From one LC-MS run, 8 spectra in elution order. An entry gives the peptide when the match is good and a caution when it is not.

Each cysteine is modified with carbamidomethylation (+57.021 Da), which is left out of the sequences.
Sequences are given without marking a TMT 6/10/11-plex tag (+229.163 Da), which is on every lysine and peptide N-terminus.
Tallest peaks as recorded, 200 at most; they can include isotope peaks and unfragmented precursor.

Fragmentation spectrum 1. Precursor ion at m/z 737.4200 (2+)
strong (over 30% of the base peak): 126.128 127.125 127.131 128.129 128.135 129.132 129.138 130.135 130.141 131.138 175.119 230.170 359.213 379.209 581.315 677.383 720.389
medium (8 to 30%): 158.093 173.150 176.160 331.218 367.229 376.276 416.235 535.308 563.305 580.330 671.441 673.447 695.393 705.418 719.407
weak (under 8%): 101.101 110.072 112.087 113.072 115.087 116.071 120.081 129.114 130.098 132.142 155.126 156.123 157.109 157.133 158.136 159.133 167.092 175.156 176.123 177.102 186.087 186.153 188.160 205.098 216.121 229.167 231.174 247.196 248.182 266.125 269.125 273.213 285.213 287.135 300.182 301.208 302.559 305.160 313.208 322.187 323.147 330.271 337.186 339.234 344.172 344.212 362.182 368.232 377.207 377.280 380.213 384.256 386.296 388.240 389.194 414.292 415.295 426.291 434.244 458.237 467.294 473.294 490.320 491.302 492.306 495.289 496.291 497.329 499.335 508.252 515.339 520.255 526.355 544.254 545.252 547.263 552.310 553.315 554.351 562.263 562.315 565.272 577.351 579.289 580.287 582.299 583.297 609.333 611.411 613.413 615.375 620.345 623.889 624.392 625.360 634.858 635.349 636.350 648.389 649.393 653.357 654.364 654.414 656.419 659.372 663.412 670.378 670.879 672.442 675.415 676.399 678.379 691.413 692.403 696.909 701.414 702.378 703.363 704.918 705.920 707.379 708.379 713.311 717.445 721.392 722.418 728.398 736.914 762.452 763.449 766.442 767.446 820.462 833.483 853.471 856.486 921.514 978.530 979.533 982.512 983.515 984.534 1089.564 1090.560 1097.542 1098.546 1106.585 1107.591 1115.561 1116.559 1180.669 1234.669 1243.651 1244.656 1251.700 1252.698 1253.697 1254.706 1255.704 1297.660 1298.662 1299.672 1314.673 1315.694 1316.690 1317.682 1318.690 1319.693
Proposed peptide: M(+15.99)LQHAASNK
Estimated probability: 65%
Annotated peaks: 230.170 (tag ion); 127.125 (reporter ion); 129.138 (reporter ion); 129.132 (reporter ion); 128.135 (reporter ion); 127.131 (reporter ion); 131.138 (reporter ion); 130.135 (reporter ion); 130.141 (reporter ion); 126.128 (reporter ion); 128.129 (reporter ion); 376.276 (y1); 705.418 (prec-CH4SO++); 231.174 (tag ion 13C); 110.072 (immonium H); 554.351 (b3-CH4SO); 705.920 (prec-CH4SO++ 13C); 648.389 (y4); 577.351 (y3); 377.280 (y1 13C); 856.486 (y6); 762.452 (b5-CH4SO); 691.413 (b4-CH4SO); 426.291 (b2-CH4SO); 132.142 (reporter ion 13C); 377.207 (b1); 833.483 (b6-CH4SO); 490.320 (y2); 701.414 (y5-H2O); 473.294 (y2-NH3); 649.393 (y4 13C); 763.449 (b5-CH4SO 13C)

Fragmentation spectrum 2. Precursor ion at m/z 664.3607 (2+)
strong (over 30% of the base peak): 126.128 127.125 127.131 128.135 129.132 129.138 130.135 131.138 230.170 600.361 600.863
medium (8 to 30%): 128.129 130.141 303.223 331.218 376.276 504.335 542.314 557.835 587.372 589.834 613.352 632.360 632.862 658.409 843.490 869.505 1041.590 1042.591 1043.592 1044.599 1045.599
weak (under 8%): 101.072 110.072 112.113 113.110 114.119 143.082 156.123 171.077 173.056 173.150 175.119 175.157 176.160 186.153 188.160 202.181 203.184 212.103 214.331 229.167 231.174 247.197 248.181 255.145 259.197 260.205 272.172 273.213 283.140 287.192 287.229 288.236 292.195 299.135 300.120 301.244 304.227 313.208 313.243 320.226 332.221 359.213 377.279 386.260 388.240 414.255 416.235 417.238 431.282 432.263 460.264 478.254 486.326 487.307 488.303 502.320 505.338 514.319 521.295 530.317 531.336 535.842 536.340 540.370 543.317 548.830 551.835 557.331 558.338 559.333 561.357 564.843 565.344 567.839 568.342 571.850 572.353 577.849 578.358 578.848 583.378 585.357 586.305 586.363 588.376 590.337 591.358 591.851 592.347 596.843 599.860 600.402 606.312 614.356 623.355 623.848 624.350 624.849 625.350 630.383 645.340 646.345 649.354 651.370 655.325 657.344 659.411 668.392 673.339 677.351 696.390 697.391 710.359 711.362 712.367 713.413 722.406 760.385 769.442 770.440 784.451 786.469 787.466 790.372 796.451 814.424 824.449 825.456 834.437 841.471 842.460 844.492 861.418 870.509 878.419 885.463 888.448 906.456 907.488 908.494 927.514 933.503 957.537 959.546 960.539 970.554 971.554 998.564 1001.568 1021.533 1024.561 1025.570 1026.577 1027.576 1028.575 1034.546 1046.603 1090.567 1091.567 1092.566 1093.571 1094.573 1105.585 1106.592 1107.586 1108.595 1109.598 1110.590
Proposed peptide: TM(+15.99)QAM(+15.99)QK
Estimated probability: 90%
Annotated peaks: 127.125 (reporter ion); 128.135 (reporter ion); 129.132 (reporter ion); 230.170 (tag ion); 127.131 (reporter ion); 126.128 (reporter ion); 129.138 (reporter ion); 130.135 (reporter ion); 131.138 (reporter ion); 128.129 (reporter ion); 130.141 (reporter ion); 632.360 (prec-CH4SO++); 331.218 (b1); 587.372 (y3-CH4SO); 303.223 (a1); 376.276 (y1); 613.352 (b4-CH4SO); 542.314 (b3-CH4SO); 658.409 (y4-CH4SO); 504.335 (y2); 632.862 (prec-CH4SO++ 13C); 414.255 (b2-CH4SO); 786.469 (y5-CH4SO); 487.307 (y2-NH3); 231.174 (tag ion 13C); 588.376 (y3-CH4SO 13C); 478.254 (b2); 677.351 (b4); 659.411 (y4-CH4SO 13C); 505.338 (y2 13C); 606.312 (b3); 614.356 (b4-CH4SO 13C); 543.317 (b3-CH4SO 13C); 933.503 (y6-CH4SO); 760.385 (b5-CH4SO); 377.279 (y1 13C); 649.354 (a4); 787.466 (y5-CH4SO 13C); 722.406 (y4); 651.370 (y3); 332.221 (b1 13C); 304.227 (a1 13C); 888.448 (b6-CH4SO); 101.072 (immonium Q); 486.326 (y2-H2O)

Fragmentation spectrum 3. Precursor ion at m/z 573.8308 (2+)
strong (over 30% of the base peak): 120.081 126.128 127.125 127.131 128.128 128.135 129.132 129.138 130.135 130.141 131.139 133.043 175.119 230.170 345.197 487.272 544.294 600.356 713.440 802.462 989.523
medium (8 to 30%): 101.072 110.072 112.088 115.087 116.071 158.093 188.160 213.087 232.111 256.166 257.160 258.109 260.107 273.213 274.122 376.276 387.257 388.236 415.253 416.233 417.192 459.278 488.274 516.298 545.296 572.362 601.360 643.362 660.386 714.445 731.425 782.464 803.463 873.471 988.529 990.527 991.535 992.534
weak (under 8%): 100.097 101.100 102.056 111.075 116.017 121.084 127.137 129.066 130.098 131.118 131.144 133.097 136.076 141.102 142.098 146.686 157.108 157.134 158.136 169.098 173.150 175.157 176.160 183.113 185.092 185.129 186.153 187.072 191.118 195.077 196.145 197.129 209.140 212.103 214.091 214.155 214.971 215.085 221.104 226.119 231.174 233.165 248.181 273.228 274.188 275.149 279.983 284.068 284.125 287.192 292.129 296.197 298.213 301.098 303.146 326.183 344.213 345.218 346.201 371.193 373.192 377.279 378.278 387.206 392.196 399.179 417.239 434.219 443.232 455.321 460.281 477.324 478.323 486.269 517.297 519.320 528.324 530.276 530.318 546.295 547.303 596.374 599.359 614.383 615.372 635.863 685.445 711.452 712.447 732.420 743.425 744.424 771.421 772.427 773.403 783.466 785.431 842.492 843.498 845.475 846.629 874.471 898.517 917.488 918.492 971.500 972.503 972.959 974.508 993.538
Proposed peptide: DAALLCVR
Estimated probability: 99%
Annotated peaks: 600.356 (b4); 128.135 (reporter ion); 129.138 (reporter ion); 487.272 (b3); 127.125 (reporter ion); 129.132 (reporter ion); 131.139 (reporter ion); 175.119 (y1); 802.462 (y7); 130.135 (reporter ion); 127.131 (reporter ion); 130.141 (reporter ion); 230.170 (tag ion); 128.128 (reporter ion); 713.440 (b5); 126.128 (reporter ion); 345.197 (b1); 133.043 (immonium C(cam)); 232.111 (internal-CV-CO); 158.093 (y1-NH3); 417.192 (y3-NH3); 416.233 (b2); 601.360 (b4 13C); 803.463 (y7 13C); 572.362 (a4); 643.362 (y5-NH3); 256.166 (internal-AAL); 112.088 (immonium R-NH3); 731.425 (y6); 257.160 (y2-NH3); 873.471 (b6); 260.107 (internal-CV); 488.274 (b3 13C); 714.445 (b5 13C); 660.386 (y5); 388.236 (a2); 274.122 (internal-LC); 459.278 (a3); 530.276 (y4-NH3); 274.188 (y2); 434.219 (y3); 845.475 (a6); 547.303 (y4); 373.192 (internal-LCV); 685.445 (a5); 346.201 (b1 13C); 157.134 (internal-AL-CO); 131.144 (reporter ion); 387.206 (internal-LLC); 417.239 (b2 13C); 460.281 (a3 13C); 874.471 (b6 13C); 157.108 (y1-H2O); 127.137 (reporter ion); 231.174 (tag ion 13C); 785.431 (y7-NH3); 298.213 (internal-ALL); 185.129 (internal-AL)
Probable second peptide in the scan: GGAEVQIFAPDVPQM(+15.99)HVIDHTK (5+), giving 344.213 (b2); 376.276 (y1); 415.253 (b3); 477.324 (y2); 544.294 (b4); 614.383 (y3); 771.421 (b6); 842.492 (y5)

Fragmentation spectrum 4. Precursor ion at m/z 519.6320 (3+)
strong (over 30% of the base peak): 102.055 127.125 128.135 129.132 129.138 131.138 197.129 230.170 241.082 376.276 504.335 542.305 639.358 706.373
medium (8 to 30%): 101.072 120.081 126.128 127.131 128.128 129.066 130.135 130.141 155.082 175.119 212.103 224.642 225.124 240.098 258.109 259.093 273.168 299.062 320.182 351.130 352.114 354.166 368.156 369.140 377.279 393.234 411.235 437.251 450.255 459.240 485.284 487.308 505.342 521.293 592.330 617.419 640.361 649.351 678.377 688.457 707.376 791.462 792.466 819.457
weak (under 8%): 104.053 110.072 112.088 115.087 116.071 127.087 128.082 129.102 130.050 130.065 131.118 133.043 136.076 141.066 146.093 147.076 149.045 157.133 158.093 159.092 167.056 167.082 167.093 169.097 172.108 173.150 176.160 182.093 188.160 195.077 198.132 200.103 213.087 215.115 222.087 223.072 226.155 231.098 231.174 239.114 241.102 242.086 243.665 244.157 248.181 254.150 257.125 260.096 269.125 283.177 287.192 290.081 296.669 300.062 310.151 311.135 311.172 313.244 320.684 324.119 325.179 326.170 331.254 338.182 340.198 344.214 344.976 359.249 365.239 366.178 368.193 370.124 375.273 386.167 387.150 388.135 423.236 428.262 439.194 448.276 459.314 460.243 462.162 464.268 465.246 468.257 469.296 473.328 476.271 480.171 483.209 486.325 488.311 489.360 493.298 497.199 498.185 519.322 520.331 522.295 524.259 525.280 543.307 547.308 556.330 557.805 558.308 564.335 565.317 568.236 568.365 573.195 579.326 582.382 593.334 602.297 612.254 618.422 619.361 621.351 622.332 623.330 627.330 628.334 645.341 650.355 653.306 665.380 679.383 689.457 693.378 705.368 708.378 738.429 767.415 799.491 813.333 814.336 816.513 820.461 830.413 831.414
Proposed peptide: YGAAGGLVPGGPGVR
Estimated probability: 99%
Annotated peaks: 706.373 (b6); 639.358 (y7); 230.170 (tag ion); 129.132 (reporter ion); 128.135 (reporter ion); 127.125 (reporter ion); 542.305 (y6); 131.138 (reporter ion); 129.138 (reporter ion); 126.128 (reporter ion); 127.131 (reporter ion); 791.462 (a7); 130.135 (reporter ion); 521.293 (b3); 649.351 (b5); 707.376 (b6 13C); 819.457 (b7); 175.119 (y1); 640.361 (y7 13C); 130.141 (reporter ion); 128.128 (reporter ion); 678.377 (a6); 320.182 (y7++); 592.330 (b4); 212.103 (internal-PGG); 393.234 (b1); 450.255 (b2); 485.284 (y5); 411.235 (y4-NH3); 792.466 (a7 13C); 257.125 (internal-GAAG); 493.298 (a3); 366.178 (internal-PGGPG); 820.461 (b7 13C); 468.257 (y5-NH3); 543.307 (y6 13C); 465.246 (internal-PGGPGV); 650.355 (b5 13C); 428.262 (y4); 622.332 (y7-NH3); 136.076 (immonium Y); 522.295 (b3 13C); 158.093 (y1-NH3); 269.125 (internal-GGPG); 365.239 (a1); 231.174 (tag ion 13C); 564.335 (a4); 525.280 (y6-NH3); 320.684 (y7++ 13C); 679.383 (a6 13C); 200.103 (internal-GAA); 254.150 (internal-VPG); 112.088 (immonium R-NH3); 708.378 (b6 13C2); 593.334 (b4 13C); 311.172 (internal-VPGG); 738.429 (y8); 623.330 (y7-NH3 13C)

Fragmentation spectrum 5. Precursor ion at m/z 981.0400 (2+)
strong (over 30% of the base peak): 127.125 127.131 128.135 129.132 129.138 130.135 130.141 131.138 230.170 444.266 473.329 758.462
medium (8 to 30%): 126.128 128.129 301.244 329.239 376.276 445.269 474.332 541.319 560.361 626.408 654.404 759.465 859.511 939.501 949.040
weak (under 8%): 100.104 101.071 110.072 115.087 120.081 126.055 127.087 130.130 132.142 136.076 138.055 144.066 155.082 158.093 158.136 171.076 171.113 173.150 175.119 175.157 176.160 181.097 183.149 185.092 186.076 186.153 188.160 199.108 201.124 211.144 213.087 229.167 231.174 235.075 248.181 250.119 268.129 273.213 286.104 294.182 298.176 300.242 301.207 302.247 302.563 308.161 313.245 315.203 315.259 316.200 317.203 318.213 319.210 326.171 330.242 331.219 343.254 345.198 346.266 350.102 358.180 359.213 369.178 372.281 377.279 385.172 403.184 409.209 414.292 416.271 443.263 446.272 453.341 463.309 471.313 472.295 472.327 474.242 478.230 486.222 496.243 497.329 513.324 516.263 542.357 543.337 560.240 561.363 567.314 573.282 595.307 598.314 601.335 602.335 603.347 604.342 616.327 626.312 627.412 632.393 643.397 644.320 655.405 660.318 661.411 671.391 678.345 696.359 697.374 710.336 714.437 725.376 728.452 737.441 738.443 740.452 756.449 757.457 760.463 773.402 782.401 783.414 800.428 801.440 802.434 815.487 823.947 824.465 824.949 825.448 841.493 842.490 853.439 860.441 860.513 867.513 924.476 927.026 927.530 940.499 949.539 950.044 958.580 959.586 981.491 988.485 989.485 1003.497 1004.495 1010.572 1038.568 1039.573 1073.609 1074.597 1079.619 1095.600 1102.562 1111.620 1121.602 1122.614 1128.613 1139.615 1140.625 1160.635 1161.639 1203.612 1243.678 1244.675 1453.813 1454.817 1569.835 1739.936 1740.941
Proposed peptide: VDPIM(+15.99)SDVTPTSPK
Estimated probability: 99%
Annotated peaks: 444.266 (b2); 230.170 (tag ion); 473.329 (y2); 758.462 (y5); 129.132 (reporter ion); 129.138 (reporter ion); 128.135 (reporter ion); 131.138 (reporter ion); 127.125 (reporter ion); 130.135 (reporter ion); 127.131 (reporter ion); 130.141 (reporter ion); 126.128 (reporter ion); 128.129 (reporter ion); 626.408 (a4); 301.244 (a1); 329.239 (b1); 939.501 (b7-CH4SO); 560.361 (y3); 376.276 (y1); 445.269 (b2 13C); 654.404 (b4); 759.465 (y5 13C); 859.511 (y6); 474.332 (y2 13C); 949.040 (prec-CH4SO++); 541.319 (b3); 940.499 (b7-CH4SO 13C); 949.539 (prec-CH4SO++ 13C); 1139.615 (b9-CH4SO); 416.271 (a2); 958.580 (y7); 1038.568 (b8-CH4SO); 1453.813 (y12-CH4SO); 231.174 (tag ion 13C); 737.441 (b5-CH4SO); 1003.497 (b7); 627.412 (a4 13C); 1243.678 (y10-CH4SO); 183.149 (internal-PI-CO); 1073.609 (y8); 661.411 (y4); 740.452 (y5-H2O); 1454.817 (y12-CH4SO 13C); 860.513 (y6 13C); 1160.635 (y9); 561.363 (y3 13C); 655.405 (b4 13C); 330.242 (b1 13C); 1039.573 (b8-CH4SO 13C); 211.144 (internal-PI); 358.180 (internal-PIM(+15.99)); 199.108 (internal-TP); 1140.625 (b9-CH4SO 13C); 377.279 (y1 13C); 950.044 (prec-CH4SO++ 13C2); 959.586 (y7 13C); 560.240 (internal-PIM(+15.99)SD); 326.171 (internal-DPI); 842.490 (y6-NH3); 350.102 (internal-M(+15.99)SD); 213.087 (internal-DP); 801.440 (b5); 1244.675 (y10-CH4SO 13C); 302.247 (a1 13C); 181.097 (internal-TP-H2O); 1004.495 (b7 13C); 132.142 (reporter ion 13C); 1102.562 (b8); 543.337 (y3-NH3); 1161.639 (y9 13C); 738.443 (b5-CH4SO 13C); 513.324 (a3); 1203.612 (b9); 171.113 (internal-TP-CO); 185.092 (internal-SP); 298.176 (internal-VTP); 841.493 (y6-H2O); 201.124 (internal-VT); 643.397 (y4-H2O); 760.463 (y5 13C2); 446.272 (b2 13C2); 130.130 (reporter ion); 235.075 (internal-M(+15.99)S); 403.184 (internal-SDVT)

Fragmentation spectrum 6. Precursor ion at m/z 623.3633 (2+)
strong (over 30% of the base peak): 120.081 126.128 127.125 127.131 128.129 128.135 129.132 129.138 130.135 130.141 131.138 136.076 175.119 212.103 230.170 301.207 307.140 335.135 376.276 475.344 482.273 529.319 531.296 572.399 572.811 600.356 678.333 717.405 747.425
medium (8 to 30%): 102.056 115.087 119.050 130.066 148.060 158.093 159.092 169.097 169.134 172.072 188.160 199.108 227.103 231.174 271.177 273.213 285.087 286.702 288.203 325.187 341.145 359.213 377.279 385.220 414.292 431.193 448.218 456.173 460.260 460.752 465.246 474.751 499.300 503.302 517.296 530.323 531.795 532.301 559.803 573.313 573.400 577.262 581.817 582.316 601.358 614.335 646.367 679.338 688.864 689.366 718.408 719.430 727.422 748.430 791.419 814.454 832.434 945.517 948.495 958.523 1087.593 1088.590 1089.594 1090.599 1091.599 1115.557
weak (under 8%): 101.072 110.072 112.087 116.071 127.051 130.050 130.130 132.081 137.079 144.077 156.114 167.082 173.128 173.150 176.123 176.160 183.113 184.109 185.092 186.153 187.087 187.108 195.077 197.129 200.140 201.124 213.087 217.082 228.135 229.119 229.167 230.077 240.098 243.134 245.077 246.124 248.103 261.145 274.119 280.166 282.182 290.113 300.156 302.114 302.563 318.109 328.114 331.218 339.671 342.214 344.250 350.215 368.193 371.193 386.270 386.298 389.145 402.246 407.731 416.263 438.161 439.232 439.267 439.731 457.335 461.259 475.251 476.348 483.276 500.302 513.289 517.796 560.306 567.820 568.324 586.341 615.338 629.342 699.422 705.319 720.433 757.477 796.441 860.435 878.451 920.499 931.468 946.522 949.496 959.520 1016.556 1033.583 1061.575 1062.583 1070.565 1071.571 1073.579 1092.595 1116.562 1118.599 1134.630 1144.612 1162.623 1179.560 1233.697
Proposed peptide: AIDARSIDR
Estimated probability: 90%
Annotated peaks: 230.170 (tag ion); 127.125 (reporter ion); 128.135 (reporter ion); 129.132 (reporter ion); 131.138 (reporter ion); 717.405 (y6); 529.319 (b3); 129.138 (reporter ion); 130.135 (reporter ion); 600.356 (b4); 126.128 (reporter ion); 127.131 (reporter ion); 128.129 (reporter ion); 175.119 (y1); 130.141 (reporter ion); 301.207 (b1); 273.213 (a1); 718.408 (y6 13C); 601.358 (b4 13C); 530.323 (b3 13C); 158.093 (y1-NH3); 414.292 (b2); 385.220 (y3-H2O); 231.174 (tag ion 13C); 646.367 (y5); 832.434 (y7); 945.517 (y8); 300.156 (internal-IDA); 386.298 (a2); 112.087 (immonium R-NH3); 629.342 (y5-NH3); 946.522 (y8 13C); 176.123 (y1 13C); 130.130 (reporter ion)

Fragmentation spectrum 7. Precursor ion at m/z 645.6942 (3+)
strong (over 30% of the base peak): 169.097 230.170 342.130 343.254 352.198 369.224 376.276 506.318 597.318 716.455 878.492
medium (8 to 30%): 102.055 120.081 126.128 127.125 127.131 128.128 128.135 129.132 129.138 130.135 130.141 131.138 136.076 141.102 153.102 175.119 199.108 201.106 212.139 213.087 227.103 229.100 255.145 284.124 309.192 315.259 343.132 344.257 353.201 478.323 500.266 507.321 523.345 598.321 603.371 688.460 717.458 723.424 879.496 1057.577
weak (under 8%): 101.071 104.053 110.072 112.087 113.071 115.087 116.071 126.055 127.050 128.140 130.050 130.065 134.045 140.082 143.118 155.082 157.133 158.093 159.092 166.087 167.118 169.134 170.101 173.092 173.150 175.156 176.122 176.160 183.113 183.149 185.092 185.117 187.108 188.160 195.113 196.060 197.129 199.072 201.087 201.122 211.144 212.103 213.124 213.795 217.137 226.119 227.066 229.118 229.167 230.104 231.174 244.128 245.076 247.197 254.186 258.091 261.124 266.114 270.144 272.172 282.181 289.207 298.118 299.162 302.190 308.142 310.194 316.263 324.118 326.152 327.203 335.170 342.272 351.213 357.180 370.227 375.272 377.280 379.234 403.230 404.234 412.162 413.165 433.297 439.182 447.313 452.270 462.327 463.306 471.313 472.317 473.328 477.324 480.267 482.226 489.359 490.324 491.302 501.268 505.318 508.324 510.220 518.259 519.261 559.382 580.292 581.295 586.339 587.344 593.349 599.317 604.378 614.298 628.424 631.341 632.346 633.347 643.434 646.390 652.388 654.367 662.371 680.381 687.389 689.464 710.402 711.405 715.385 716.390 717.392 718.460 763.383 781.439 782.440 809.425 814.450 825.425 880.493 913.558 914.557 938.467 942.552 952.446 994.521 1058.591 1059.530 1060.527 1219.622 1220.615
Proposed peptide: IYPLPEDPAIPMPPR
Estimated probability: 99%
Annotated peaks: 597.318 (y5); 506.318 (b2); 230.170 (tag ion); 716.455 (b4); 343.254 (b1); 342.130 (internal-PED); 352.198 (y3-NH3); 369.224 (y3); 169.097 (internal-PA); 878.492 (y8); 175.119 (y1); 315.259 (a1); 129.132 (reporter ion); 598.321 (y5 13C); 127.125 (reporter ion); 128.135 (reporter ion); 129.138 (reporter ion); 131.138 (reporter ion); 688.460 (a4); 717.458 (b4 13C); 130.135 (reporter ion); 507.321 (b2 13C); 1057.577 (b7); 130.141 (reporter ion); 126.128 (reporter ion); 127.131 (reporter ion); 603.371 (b3); 128.128 (reporter ion); 141.102 (internal-PA-CO); 879.496 (y8 13C); 255.145 (y2-NH3); 199.108 (internal-PE-CO); 227.103 (internal-PE); 102.055 (immonium E); 229.100 (internal-PM); 201.106 (internal-PM-CO); 136.076 (immonium Y); 213.087 (internal-DP); 284.124 (internal-DPA); 500.266 (y4); 344.257 (b1 13C); 353.201 (y3-NH3 13C); 343.132 (internal-PED 13C); 478.323 (a2); 104.053 (immonium M); 781.439 (y7); 689.464 (a4 13C); 710.402 (y6); 370.227 (y3 13C); 272.172 (y2); 185.092 (internal-DP-CO); 942.552 (b6); 112.087 (immonium R-NH3); 604.378 (b3 13C); 715.385 (y13++); 880.493 (y8 13C2); 324.118 (internal-PED-H2O); 510.220 (internal-PEDPA); 158.093 (y1-NH3); 299.162 (y5++); 351.213 (y3-H2O); 231.174 (tag ion 13C); 782.440 (y7 13C); 282.181 (internal-PAI); 439.182 (internal-PEDP); 580.292 (y5-NH3); 195.113 (internal-PP); 176.122 (y1 13C); 711.405 (y6 13C); 211.144 (internal-PL); 718.460 (b4 13C2); 316.263 (a1 13C); 183.149 (internal-PL-CO); 170.101 (internal-PA 13C); 508.324 (b2 13C2); 914.557 (a6); 501.268 (y4 13C); 227.066 (internal-ED-H2O); 245.076 (internal-ED); 326.152 (internal-PMP); 379.234 (internal-PAIP); 1219.622 (y11); 581.295 (y5-NH3 13C); 261.124 (internal-YP); 413.165 (internal-EDPA); 230.104 (internal-PM 13C); 185.117 (y3++); 128.140 (reporter ion); 167.118 (internal-PP-CO)

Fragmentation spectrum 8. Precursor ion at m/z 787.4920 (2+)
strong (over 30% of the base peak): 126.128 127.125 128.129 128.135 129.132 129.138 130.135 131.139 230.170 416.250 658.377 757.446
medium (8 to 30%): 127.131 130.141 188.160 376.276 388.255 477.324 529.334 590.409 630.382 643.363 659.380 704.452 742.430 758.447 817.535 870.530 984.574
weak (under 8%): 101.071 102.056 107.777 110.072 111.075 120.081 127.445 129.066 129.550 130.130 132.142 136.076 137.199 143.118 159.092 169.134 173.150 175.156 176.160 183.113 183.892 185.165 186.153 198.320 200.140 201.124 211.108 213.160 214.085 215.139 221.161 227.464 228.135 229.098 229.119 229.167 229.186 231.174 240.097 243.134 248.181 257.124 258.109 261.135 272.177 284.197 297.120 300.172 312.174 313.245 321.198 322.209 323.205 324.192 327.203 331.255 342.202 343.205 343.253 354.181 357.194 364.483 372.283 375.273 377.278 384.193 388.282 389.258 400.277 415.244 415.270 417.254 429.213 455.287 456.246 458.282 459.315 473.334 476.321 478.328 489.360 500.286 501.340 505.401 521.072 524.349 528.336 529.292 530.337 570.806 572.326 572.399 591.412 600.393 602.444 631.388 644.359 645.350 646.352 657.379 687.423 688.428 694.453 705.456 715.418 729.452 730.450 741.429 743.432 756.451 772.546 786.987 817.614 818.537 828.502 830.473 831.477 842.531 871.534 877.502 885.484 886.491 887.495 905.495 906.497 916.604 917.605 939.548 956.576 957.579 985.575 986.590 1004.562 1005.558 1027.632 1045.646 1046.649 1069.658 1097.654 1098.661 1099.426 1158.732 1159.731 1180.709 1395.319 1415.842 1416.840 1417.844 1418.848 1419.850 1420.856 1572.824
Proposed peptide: WLEVINITK
Estimated probability: 99%
Annotated peaks: 230.170 (tag ion); 128.135 (reporter ion); 127.125 (reporter ion); 129.132 (reporter ion); 658.377 (b3); 126.128 (reporter ion); 129.138 (reporter ion); 131.139 (reporter ion); 416.250 (b1); 130.135 (reporter ion); 757.446 (b4); 128.129 (reporter ion); 127.131 (reporter ion); 130.141 (reporter ion); 376.276 (y1); 477.324 (y2); 529.334 (b2); 704.452 (y4); 388.255 (a1); 984.574 (b6); 870.530 (b5); 659.380 (b3 13C); 817.535 (y5); 630.382 (a3); 758.447 (b4 13C); 590.409 (y3); 916.604 (y6); 729.452 (a4); 985.575 (b6 13C); 501.340 (a2); 871.534 (b5 13C); 243.134 (internal-LE); 1045.646 (y7); 228.135 (internal-IN); 342.202 (internal-LEV); 231.174 (tag ion 13C); 705.456 (y4 13C); 1158.732 (y8); 687.423 (y4-NH3); 417.254 (b1 13C); 818.537 (y5 13C); 377.278 (y1 13C); 956.576 (a6); 478.328 (y2 13C); 530.337 (b2 13C); 842.531 (a5); 1097.654 (b7); 327.203 (internal-VIN); 389.258 (a1 13C); 1159.731 (y8 13C); 200.140 (internal-IN-CO); 917.605 (y6 13C); 591.412 (y3 13C); 130.130 (reporter ion); 1046.649 (y7 13C); 229.119 (internal-EV); 201.124 (internal-EV-CO); 456.246 (internal-EVIN); 215.139 (internal-IT); 132.142 (reporter ion 13C); 1027.632 (y7-H2O); 159.092 (immonium W); 1098.661 (b7 13C); 730.450 (a4 13C); 688.428 (y4-NH3 13C); 631.388 (a3 13C); 1069.658 (a7); 459.315 (y2-H2O); 213.160 (internal-VI); 211.108 (internal-EV-H2O); 957.579 (a6 13C); 572.399 (y3-H2O); 102.056 (immonium E); 343.205 (internal-LEV 13C); 455.287 (internal-LEVI); 185.165 (internal-VI-CO); 324.192 (internal-LEV-H2O)
Probable second peptide in the scan: GIQDVYVLSEQQGLLLK (3+), giving 400.277 (b2); 489.360 (y2); 528.336 (b3); 602.444 (y3); 643.363 (b4); 742.430 (b5); 772.546 (y5); 905.495 (b6); 1004.562 (b7)

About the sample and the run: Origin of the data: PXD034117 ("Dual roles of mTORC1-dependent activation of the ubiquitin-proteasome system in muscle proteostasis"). Taxon: Mus musculus. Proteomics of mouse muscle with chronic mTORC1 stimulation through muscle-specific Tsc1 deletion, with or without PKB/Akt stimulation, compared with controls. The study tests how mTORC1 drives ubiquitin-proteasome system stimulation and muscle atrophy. The sample: material: skeletal muscle. Protease: trypsin. Spectra from Q Exactive HF.